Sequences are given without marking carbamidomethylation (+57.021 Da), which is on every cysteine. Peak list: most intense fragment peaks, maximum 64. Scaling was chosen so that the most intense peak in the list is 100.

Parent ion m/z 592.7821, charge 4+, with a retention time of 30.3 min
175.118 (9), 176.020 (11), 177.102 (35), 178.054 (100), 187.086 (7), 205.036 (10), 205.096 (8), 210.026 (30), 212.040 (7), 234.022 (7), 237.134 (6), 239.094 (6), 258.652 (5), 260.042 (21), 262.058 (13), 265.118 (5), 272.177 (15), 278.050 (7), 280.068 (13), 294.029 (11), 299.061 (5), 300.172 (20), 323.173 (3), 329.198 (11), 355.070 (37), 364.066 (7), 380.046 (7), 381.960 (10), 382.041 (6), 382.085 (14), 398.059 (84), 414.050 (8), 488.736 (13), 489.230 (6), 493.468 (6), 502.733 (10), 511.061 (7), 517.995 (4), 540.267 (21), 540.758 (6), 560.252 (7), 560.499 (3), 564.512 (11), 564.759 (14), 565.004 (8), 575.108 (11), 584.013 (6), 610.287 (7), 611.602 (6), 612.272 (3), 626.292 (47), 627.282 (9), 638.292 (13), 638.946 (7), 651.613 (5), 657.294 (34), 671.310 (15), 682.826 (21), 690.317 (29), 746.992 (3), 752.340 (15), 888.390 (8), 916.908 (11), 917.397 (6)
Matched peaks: none made
ID: unidentified
Observed mass: 2367.099 Da

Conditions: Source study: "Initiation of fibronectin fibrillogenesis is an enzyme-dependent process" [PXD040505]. Derived from Homo sapiens. Digestion protease: trypsin. Fragmentation type: HCD.